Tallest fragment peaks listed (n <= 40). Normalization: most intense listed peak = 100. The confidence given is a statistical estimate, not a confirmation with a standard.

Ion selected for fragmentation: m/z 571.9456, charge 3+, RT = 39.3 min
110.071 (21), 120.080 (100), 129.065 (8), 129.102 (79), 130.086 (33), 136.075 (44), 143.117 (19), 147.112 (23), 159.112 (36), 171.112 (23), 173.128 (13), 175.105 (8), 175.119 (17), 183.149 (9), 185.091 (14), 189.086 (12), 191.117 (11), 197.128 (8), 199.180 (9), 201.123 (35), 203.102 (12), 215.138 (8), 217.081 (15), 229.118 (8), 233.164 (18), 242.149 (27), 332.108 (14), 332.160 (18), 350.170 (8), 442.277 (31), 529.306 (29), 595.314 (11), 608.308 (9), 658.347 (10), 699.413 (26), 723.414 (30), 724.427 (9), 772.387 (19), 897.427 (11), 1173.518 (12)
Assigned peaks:
120.08 → imm(F)
175.11 → a2
175.12 → y1
185.09 → b2-H2O
203.10 → b2
332.16 → b3-H2O
350.17 → b3
442.28 → y4
529.31 → y5
658.35 → y6
772.39 → y7
Interpretation: TTFIFGQM(+15.99)NESPGLR (99%)
Error: -2.5 ppm; Matched intensity: 31%; Bonds covered: 7 of 14; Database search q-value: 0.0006; Neutral mass: 1712.815 Da

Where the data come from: The proteins were cleaved with trypsin. Measured on Orbitrap Exploris 480 (HCD).